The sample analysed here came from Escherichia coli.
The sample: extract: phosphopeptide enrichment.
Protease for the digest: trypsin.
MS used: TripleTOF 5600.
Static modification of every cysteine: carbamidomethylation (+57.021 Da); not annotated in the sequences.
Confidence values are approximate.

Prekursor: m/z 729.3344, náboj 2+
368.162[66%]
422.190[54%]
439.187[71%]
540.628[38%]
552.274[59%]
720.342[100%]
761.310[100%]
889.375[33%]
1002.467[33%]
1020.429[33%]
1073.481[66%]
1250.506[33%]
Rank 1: QQQALQY[+79.9663]ELEK
Chance of being right: 0.90
Mods: phosphorylation on Y7; Chemical formula: C60H97N16O24P; Monoisotopic mass: 1456.6599 Da; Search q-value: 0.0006; From protein: Z-ring associated protein G (zapG, P0ADW5); Organism: Escherichia coli; Observed mass: 1456.654 Da; Residues whose order the peaks leave open: Y7-K11
Ions assigned:
368.162[66%] [b3-17]
422.190[54%] [unassigned]
439.187[71%] [b4-17]
540.628[38%] [unassigned]
552.274[59%] [b5-17]
720.342[100%] [precursor-18(2+)]
761.310[100%] [y5]
889.375[33%] [y6]
1002.467[33%] [y7]
1020.429[33%] [unassigned]
1073.481[66%] [y8]
1250.506[33%] [unassigned]